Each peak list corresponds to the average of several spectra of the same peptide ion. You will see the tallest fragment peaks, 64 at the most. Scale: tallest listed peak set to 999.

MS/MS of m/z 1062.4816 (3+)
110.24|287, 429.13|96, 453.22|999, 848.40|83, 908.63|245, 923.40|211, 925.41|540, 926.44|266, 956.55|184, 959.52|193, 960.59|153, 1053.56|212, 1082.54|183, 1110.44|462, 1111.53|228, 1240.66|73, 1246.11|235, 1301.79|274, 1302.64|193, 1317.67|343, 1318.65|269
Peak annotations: 453.22 is y4, 925.41 is b9, 1110.44 is b11, 110.24 is immonium H, 1301.79 is b24++, 926.44 is b9 isotope, 908.63 is b17++, 1111.53 is b11 isotope, 1053.56 is b10, 923.40 is y8, 959.52 is b18++, 1082.54 is a11, 848.40 is y24-H2O+++
Proposed peptides:
1. RPEEIGAGDQGHMFGYATDETPELMPLSH: strong, 90%
Theoretical neutral mass: 3184.4230 Da
Share of listed intensity explained: 73%
Cleavages seen: 8 of 28
Order not fixed by the main ion series: R1-D9, H12-A17, D19-T21, P22-L24, P26-H29

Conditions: Species of origin: Zea mays. Fragment ions were generated by HCD. The fragment scans are low resolution (about ±0.5 m/z).